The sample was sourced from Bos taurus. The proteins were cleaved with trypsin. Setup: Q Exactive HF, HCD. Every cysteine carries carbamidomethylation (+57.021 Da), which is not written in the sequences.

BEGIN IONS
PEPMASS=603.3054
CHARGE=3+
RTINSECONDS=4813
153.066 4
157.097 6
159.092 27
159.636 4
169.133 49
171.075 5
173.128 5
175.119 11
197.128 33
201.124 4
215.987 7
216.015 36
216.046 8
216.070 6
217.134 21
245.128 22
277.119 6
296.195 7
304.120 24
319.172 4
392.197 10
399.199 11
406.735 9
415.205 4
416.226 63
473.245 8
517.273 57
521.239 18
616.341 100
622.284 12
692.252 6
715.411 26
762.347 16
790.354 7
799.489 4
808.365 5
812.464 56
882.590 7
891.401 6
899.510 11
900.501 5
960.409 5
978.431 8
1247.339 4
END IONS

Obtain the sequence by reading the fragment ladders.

Precursor at m/z 603.3054 and 3+, hence neutral mass 1806.894 Da.

Reading from the C-terminal end, the y series starts at water plus a proton (19.018):
y1 175.119: +156.101 = R
y3 319.172: +144.053 = perhaps G + S (order unknown)
y4 416.226: +97.054 = P
y5 517.273: +101.047 = T
y6 616.341: +99.068 = V
y7 715.411: +99.070 = V
y8 812.464: +97.053 = P
Taking the last y ion from MH+ leaves 995.44 = an unassigned stretch

We read the b series from the N-terminus, starting from a proton (1.007):
b2 245.128: +244.121 = perhaps F + P, or L/I + M (order unknown)
b3 392.197: +147.069 = F
b4 521.239: +129.042 = E
b5 622.284: +101.045 = T
b6 808.365: +186.081 = W

Joining the ladders at b 808.365 and y 812.464: 188.08 = perhaps G + M, or S + T (order unknown)

So far the sequence reads <244.121>FETW<188.08>PVVTP<144.053>R, with masses in place of the unread parts.

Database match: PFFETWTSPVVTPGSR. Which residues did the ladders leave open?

The gap of 244.121 is PF, calculated 244.121.
The gap of 188.08 is TS, calculated 188.080.
The gap of 144.053 is GS, calculated 144.053.
Calculated mass 1806.894 Da; observed 1806.894 Da.

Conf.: secure
Peak assignments: imm W (159.092), PV-CO internal (169.133), VT-CO internal (173.128), y1 (175.119), PV internal (197.128), VT internal (201.124), a2 (217.134), b2 (245.128), FE internal (277.119), PVV internal (296.195), y3 (319.172), b3 (392.197), y4-NH3 (399.199), y8^2+ (406.735), y4 (416.226), y5 (517.273), b4 (521.239), y6 (616.341), b5 (622.284), y7 (715.411), b6-H2O (790.354), b6 (808.365), y8 (812.464), b7-H2O (891.401), b8-H2O (978.431)